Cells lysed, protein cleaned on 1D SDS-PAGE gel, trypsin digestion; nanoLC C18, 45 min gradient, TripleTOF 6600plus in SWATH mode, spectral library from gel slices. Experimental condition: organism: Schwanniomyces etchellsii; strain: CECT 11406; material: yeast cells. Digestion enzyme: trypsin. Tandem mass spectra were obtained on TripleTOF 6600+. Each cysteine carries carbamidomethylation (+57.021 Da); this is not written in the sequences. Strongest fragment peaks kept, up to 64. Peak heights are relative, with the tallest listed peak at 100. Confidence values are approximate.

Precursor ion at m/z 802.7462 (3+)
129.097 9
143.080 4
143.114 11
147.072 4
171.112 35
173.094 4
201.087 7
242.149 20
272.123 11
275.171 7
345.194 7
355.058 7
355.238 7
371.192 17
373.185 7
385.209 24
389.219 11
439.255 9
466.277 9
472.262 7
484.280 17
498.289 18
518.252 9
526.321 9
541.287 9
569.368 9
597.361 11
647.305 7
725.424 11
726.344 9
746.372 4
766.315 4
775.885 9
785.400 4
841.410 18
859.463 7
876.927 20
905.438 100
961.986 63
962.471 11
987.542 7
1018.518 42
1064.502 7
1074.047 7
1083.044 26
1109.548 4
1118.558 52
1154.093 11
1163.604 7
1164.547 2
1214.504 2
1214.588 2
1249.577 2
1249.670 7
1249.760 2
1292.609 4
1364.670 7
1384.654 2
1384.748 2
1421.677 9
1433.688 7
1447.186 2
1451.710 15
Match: VAAELLGAMVSDFDKLVEENQK
P(correct): 99%
Modified residues: none
Chemical formula: C105H172N26O36S
Monoisotopic mass: 2405.2148 Da
Matched intensity: 77%
Peak labels: internal-AA = 143.080, b2+ = 171.112, internal-AE-CO = 173.094, internal-AE = 201.087, b3+ = 242.149, internal-AAE = 272.123, y2+ = 275.171, b4+ = 371.192, internal-AAEL = 385.209, y3+ = 389.219, b5+ = 484.280, y4+ = 518.252, a6+ = 569.368, b6+ = 597.361, y5+ = 647.305, b8+ = 725.424, y12++ = 726.344, y6+ = 746.372, y13++ = 775.885, y14++ = 841.410, y7+ = 859.463, y15++ = 876.927, y16++ = 905.438, y17++ = 961.986, y8+ = 987.542, y18++ = 1018.518, y19-H2O++ = 1074.047, y19++ = 1083.044, y20-H2O++ = 1109.548, y20++ = 1118.558, y21++ = 1154.093, y11+ = 1364.670, y12-H2O+ = 1433.688, y12+ = 1451.710